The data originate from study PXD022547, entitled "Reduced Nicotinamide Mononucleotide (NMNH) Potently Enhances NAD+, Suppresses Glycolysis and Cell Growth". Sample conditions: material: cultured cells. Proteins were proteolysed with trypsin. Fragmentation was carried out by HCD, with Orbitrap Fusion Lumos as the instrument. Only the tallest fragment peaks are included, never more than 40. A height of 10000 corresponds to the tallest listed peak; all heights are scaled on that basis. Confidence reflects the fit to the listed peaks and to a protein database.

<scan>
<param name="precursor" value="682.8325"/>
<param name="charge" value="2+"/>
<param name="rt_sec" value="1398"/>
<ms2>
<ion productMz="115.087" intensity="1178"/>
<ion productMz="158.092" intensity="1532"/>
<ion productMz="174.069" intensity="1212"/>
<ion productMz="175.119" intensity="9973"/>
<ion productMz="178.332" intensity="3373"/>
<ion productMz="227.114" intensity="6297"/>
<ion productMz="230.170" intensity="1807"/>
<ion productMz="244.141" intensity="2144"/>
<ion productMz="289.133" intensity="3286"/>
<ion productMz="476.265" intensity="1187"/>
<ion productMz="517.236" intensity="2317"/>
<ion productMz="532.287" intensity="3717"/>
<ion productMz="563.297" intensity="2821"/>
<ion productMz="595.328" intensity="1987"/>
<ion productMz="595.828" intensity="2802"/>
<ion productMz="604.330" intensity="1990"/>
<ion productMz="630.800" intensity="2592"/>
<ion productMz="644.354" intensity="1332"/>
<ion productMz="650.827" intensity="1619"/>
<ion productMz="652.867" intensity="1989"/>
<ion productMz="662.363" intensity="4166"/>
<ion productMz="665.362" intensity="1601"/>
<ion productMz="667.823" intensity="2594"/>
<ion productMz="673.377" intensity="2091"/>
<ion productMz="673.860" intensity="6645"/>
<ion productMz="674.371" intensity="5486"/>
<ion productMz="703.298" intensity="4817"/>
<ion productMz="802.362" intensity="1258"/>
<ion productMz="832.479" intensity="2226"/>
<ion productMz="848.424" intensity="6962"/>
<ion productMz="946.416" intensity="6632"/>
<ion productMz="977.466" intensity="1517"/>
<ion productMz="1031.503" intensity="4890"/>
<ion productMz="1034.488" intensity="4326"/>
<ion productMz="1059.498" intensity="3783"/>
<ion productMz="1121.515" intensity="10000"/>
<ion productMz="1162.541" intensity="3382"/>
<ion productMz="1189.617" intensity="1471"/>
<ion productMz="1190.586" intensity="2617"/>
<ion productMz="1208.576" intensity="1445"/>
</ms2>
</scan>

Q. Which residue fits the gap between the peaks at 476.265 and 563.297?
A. A residue mass of 87.032, that of serine (S), matches the observed gap of 87.032.

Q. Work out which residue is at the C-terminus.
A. R (arginine).

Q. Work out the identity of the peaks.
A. y1 +R at 175.12, y4 +GLM at 476.27, y5 +S at 563.30, y6 +V at 662.36, y8 +GE at 848.42, y9 +E at 977.47, y10 +G at 1034.49, y11 +S at 1121.52, b2 +SR at 244.14, b5 +SGE at 517.24, b7 +GE at 703.30, b8 +V at 802.36, b10 +SG at 946.42, b11 +L at 1059.50, y1-NH3 at 158.09, y2-NH3 at 289.13, y6-H2O at 644.35, y12-NH3(2+) at 630.80, b2-NH3 at 227.11, a11 at 1031.50

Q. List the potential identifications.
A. SRSGEGEVSGLMR, confident, 99%

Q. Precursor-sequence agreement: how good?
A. By calculation the m/z is 682.8330, which means an error of -0.7 ppm.

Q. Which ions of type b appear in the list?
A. b2, b5, b7, b8, b10 and b11.

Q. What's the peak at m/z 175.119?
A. The ion at m/z 175.119 is y1, corresponding to the last residue (R), charge 1+.